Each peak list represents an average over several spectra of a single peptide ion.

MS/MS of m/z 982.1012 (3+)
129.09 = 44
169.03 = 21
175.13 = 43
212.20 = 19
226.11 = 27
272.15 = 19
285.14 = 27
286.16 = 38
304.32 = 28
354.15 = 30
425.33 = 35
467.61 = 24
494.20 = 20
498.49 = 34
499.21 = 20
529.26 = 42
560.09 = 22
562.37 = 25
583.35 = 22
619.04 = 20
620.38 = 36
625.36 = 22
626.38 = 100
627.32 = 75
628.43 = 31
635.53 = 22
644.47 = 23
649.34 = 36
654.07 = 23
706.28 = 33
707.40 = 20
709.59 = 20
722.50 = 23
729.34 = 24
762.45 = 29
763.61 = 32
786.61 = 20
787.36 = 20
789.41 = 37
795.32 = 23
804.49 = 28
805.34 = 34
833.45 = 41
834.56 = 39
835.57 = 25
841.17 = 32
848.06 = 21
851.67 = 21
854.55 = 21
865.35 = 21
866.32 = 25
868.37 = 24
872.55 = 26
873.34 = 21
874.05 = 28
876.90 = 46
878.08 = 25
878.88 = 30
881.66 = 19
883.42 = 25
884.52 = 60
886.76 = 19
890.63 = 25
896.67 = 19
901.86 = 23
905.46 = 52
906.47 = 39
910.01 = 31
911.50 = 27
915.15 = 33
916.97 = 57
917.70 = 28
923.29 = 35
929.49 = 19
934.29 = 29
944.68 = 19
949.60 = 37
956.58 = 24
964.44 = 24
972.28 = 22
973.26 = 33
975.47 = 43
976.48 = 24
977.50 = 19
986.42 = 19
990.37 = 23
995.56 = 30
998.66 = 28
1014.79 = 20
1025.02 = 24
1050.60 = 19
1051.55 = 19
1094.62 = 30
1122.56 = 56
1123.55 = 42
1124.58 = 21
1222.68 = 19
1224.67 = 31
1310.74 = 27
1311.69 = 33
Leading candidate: KRS(+79.97)APT(+79.97)T(+79.97)PIKDGAASTFAAALSEEER
Certainty: 40%
Could also be: KRS(+79.97)APTT(+79.97)PIKDGAAS(+79.97)TFAAALSEEER (confidence 25%); KRS(+79.97)APT(+79.97)TPIKDGAAS(+79.97)TFAAALSEEER (confidence 10%); KRS(+79.97)APTT(+79.97)PIKDGAAST(+79.97)FAAALSEEER (confidence 5%)
The peaks do not settle the modification site.
Peak annotations (top candidate): 175.13: y1, 285.14: b2, 304.32: y2, 425.33: b4-H3PO4, 562.37: y4, 620.38: b5, 649.34: y5, 762.45: y6, 833.45: y7, 876.90: y17^2, 949.60: precursor-H3PO4^3, 975.47: y9, 976.48: y9 iso1, 1122.56: y10, 1123.55: y10 iso1, 1222.68: b10-H3PO4, 1310.74: y12

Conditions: This sample is of Zea mays origin. Fragmented using HCD. Fragments were measured at unit resolution, so match them within 0.5 m/z.